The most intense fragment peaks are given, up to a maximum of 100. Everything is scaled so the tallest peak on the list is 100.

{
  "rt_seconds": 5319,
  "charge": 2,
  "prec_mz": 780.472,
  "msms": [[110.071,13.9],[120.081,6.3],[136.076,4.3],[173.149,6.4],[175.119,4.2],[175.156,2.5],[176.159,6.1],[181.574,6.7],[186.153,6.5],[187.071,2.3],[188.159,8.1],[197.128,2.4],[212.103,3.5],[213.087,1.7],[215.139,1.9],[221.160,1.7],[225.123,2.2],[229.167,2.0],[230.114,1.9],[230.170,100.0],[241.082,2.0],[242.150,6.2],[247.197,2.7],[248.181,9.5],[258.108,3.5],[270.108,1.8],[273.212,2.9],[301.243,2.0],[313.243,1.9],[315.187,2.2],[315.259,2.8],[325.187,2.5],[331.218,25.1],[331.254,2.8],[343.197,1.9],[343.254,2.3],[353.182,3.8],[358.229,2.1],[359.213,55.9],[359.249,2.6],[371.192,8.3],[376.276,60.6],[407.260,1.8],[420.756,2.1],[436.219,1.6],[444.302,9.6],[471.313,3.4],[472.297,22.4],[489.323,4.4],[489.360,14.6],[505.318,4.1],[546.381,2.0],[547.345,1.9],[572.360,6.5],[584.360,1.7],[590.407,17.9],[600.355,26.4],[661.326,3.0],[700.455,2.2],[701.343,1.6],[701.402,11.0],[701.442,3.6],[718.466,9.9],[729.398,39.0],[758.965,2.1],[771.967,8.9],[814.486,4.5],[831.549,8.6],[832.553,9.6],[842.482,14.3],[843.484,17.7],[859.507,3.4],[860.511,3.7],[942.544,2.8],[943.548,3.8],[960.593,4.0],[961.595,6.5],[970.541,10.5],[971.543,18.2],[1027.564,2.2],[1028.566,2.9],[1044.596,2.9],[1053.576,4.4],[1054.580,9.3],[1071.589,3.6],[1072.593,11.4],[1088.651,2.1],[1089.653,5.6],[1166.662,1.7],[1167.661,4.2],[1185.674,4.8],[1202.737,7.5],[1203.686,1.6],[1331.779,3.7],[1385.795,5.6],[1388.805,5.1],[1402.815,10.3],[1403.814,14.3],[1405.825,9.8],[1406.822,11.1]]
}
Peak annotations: y1 (376.276), y2 (489.360), y3 (590.407), y4 (718.466), y5 (831.549), y6 (960.593), y7 (1088.651), b1 (359.213), b2 (472.297), b3 (600.355), b4 (729.398), b5 (842.482), b6 (970.541), b7 (1071.589), y1-NH3 (359.249), y4-H2O (700.455), y4-NH3 (701.442), b7-H2O (1053.576), b8-H2O (1166.662), a1 (331.218), a2 (444.302), a3 (572.360), a4 (701.402), a5 (814.486), a6 (942.544), precursor-NH3++ (771.967), int(TI-H2O) (197.128), int(QT-H2O) (212.103), int(TI) (215.139), int(QT) (230.114), int(LQ) (242.150), int(QE) (258.108), int(LQT-H2O) (325.187), int(LQT) (343.197), int(LQE-H2O) (353.182), int(LQE) (371.192), intact tag (230.170)
Rank 1: [TMT6plex]-ELQELQTIK[TMT6plex]
Confidence in the match: high, 99%
Mods: a TMT 6/10/11-plex tag on the N-terminus and a TMT 6/10/11-plex tag on K9 | Molecular formula: C64[13C]8H124N14[15N]2O21 | Share of listed intensity explained: 62% | Protein: Protein bassoon (Bsn, O88737) | Protein's organism: Mus musculus | Neutral mass: 1558.929 Da | Stretches of unproven order: none

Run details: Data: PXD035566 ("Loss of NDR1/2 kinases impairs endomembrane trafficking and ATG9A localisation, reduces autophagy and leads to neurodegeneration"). Organism(s): Mus musculus. Conditions of this sample: strain: C57BL/6J background; material: hippocampus; time: postnatal day 20; extract: total proteome (phospho-enrichment flow-through), high-pH reversed-phase fraction; tmt mix: 5 control and 5 Ndr1/2 double knockout hippocampi; fraction: high-pH fraction 4. The digestion used trypsin. Fragmentation by HCD; spectra measured on Orbitrap Eclipse.